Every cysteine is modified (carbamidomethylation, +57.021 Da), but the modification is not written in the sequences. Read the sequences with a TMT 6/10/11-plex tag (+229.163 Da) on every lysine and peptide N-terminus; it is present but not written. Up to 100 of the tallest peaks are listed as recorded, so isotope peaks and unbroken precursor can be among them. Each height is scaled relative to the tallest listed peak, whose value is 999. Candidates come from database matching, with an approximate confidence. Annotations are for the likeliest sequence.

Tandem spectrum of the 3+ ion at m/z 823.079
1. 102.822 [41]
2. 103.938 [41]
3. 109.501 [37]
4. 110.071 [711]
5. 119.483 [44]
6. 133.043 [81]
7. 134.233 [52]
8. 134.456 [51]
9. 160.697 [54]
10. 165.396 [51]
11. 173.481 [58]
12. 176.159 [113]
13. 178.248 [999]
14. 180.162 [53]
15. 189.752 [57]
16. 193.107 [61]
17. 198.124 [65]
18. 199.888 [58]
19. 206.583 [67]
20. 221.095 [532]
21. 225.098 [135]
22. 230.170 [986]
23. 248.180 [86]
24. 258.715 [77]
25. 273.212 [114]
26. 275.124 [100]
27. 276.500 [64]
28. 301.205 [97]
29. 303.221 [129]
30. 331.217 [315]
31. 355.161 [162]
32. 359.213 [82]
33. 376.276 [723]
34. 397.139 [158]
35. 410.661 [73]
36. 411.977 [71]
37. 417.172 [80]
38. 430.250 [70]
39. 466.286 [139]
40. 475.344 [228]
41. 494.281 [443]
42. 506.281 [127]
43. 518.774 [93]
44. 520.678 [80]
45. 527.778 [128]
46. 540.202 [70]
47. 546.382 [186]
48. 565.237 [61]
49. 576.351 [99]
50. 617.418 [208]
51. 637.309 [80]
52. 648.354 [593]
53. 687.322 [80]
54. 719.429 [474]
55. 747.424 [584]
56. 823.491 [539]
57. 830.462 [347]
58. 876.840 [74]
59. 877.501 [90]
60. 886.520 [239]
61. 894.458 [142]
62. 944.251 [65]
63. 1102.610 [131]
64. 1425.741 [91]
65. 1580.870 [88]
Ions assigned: 376.276 -> y1 +K | 475.344 -> y2 +V | 546.382 -> y3 +A | 617.418 -> y4 +A | 877.501 -> y6 +EM | 1102.610 -> y8 +PQ | 331.217 -> b1 +T | 494.281 -> b2 +Y | 648.354 -> b4 +PG | 747.424 -> b5 +V | 894.458 -> b6 +M[Oxidation] | 430.250 -> y6-H2O(2+) | 830.462 -> b6-CH4SO | 303.221 -> a1 | 466.286 -> a2 | 719.429 -> a5 | 225.098 -> HS internal | 355.161 -> PQE internal | 110.071 -> H immonium | 133.043 -> C(cam) immonium | 230.170 -> intact tag
Assignment: TYPGVM[Oxidation]HSSCPQEMAAVK
Probability: 0.99
PTMs: oxidation on M6
Chemical formula: C100[13C]8H173N25[15N]2O32S3
Theoretical neutral mass: 2466.2111 Da
Intensity explained: 56%
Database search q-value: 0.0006
Protein: Acyl-protein thioesterase 2 (LYPLA2, O95372)
Position in protein: 204-221
Taxon: Homo sapiens
Neutral mass: 2466.215 Da
Order taken from the database: P3-G4, H7-C10, P11-Q12, E13-M14

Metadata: Sample organism: Homo sapiens. Sample details: material: secretome (cell culture supernatant). Digestion of the proteins employed trypsin. Measurements were performed with Q Exactive as the instrument.